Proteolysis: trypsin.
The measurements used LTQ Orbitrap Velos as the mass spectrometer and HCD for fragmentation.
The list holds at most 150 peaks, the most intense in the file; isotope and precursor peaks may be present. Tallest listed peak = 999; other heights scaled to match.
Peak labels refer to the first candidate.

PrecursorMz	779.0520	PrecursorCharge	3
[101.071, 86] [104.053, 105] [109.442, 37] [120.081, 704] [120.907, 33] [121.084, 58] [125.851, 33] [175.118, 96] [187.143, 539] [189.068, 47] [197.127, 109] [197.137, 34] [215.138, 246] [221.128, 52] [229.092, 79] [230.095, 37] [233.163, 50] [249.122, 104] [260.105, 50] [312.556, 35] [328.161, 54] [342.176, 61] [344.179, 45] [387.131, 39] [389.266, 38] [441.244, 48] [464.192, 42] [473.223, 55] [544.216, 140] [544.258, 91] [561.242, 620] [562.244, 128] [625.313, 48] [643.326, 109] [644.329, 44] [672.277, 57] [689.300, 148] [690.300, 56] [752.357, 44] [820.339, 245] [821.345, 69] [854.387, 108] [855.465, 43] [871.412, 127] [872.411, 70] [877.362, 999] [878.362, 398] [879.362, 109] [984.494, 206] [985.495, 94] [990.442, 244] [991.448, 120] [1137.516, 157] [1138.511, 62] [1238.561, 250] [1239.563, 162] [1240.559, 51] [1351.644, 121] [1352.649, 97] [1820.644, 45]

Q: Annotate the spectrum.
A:
175.118: y1+ +R
464.192: y3+ +C[Carbamidomethyl]E
561.242: y4+ +P
689.300: y5+ +Q
820.339: y6+ +M
877.362: y7+ +G
990.442: y8+ +L
1137.516: y9+ +F
1238.561: y10+ +T
1351.644: y11+ +I
215.138: b2+ +TL
344.179: b3+ +E
473.223: b4+ +E
544.258: b5+ +A
643.326: b6+ +V
871.412: b8+ +NN
984.494: b9+ +I
544.216: y4-NH3+
672.277: y5-NH3+
197.127: b2-H2O+
625.313: b6-H2O+
854.387: b8-NH3+
187.143: a2+
189.068: internal-GM
221.128: internal-TF-CO
229.092: internal-NN
249.122: internal-TF
260.105: internal-MQ
328.161: internal-VNN
342.176: internal-NNI
387.131: internal-PC[Carbamidomethyl]E
441.244: internal-VNNI
101.071: imm Q
104.053: imm M
120.081: imm F
121.084: imm F isotope
562.244: y4+ isotope
644.329: b6+ isotope
690.300: y5+ isotope
821.345: y6+ isotope
872.411: b8+ isotope
878.362: y7+ isotope
879.362: y7+ 2nd isotope
985.495: b9+ isotope
991.448: y8+ isotope
1138.511: y9+ isotope
1239.563: y10+ isotope
1240.559: y10+ 2nd isotope
1352.649: y11+ isotope

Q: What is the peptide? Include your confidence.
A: TLEEAVNNIITFLGMQPC[Carbamidomethyl]ER - 99%